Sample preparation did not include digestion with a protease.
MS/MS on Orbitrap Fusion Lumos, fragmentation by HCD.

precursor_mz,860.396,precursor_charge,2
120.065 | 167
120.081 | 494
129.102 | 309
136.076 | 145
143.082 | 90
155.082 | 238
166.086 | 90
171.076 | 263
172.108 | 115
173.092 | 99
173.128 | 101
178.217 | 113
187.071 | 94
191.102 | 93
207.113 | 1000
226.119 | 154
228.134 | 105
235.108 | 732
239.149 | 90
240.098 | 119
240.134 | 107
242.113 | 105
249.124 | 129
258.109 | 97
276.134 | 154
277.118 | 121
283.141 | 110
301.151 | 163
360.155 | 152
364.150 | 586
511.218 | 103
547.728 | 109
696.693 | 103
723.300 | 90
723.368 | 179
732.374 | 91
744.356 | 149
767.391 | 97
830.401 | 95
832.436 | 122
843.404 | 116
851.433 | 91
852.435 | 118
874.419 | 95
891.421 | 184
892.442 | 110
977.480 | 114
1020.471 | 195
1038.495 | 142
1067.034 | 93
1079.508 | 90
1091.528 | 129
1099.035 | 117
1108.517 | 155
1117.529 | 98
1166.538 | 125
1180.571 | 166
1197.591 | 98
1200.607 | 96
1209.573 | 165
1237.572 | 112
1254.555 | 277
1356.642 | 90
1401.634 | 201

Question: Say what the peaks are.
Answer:
207.11	a2
235.11	b2
364.15	b3
120.08	F immonium
1254.56	b10
1401.63	b11
723.37	y6
120.07	y1
1209.57	y10
301.15	y3-H2O
1108.52	y9
276.13	internal FQ
249.12	internal FT
277.12	internal FE
240.10	internal EQ-H2O
511.22	b4
173.09	y2-H2O
258.11	internal EQ
191.10	y2
851.43	y7
723.30	b6-H2O
1356.64	y11

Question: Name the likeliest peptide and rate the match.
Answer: SFEFTEQQKEFQAT
Est. probability: 0.99

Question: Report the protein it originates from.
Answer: Medium-chain specific acyl-CoA dehydrogenase, mitochondrial (ACADM, P11310), residues 38 to 51.